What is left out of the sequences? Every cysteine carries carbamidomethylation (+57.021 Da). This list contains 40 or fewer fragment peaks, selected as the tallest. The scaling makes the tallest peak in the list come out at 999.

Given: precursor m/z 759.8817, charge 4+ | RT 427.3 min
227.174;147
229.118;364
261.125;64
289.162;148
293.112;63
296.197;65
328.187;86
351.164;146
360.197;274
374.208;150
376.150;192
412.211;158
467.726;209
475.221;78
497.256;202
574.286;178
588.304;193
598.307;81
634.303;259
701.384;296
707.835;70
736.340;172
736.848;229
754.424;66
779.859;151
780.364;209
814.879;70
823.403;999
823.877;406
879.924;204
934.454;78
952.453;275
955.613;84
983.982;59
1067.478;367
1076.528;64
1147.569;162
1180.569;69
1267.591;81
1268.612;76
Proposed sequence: DLVM(ox)LLYETALLSSGFSLDEPQTHANR
Certainty: near certain, 99%
Mods: oxidation on M4; Precursor mass error: +2.2 ppm; Matched intensity: 82%; Source protein: Hsp90 (TRIADDRAFT_57068, B3S0J1); Protein positions: 653-679; Neutral mass: 3035.498 Da; Stretches of unproven order: D1-L2, Y7-L11, L12-S13, P21-Q22, N26-R27
What each peak is: 227.174 [int. LL]; 229.118 [b2]; 261.125 [int. M(ox)L]; 289.162 [y2]; 293.112 [int. YE]; 328.187 [b3]; 360.197 [y3]; 374.208 [int. M(ox)LL]; 412.211 [y7^2]; 467.726 [y8-H2O^2]; 475.221 [b4]; 497.256 [y4]; 588.304 [b5]; 598.307 [y5]; 634.303 [y11^2]; 701.384 [b6]; 707.835 [y12^2]; 736.340 [y13^2]; 736.848 [y13^2 13C]; 779.859 [y14^2]; 780.364 [y14^2 13C]; 814.879 [y15-NH3^2]; 823.403 [y7]; 879.924 [y16^2]; 934.454 [y8-H2O]; 952.453 [y8]; 1067.478 [y9]; 1076.528 [b9-H2O]; 1147.569 [b10-H2O]; 1180.569 [y10]; 1267.591 [y11]

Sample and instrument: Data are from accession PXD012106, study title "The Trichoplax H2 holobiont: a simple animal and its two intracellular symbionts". Taxon: Trichoplax sp. H2. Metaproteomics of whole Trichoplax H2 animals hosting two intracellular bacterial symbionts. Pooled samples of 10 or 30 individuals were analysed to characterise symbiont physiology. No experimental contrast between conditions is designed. Experimental condition: material: whole animals. enzyme=trypsin. Tandem mass spectra were obtained on Q Exactive by means of HCD fragmentation.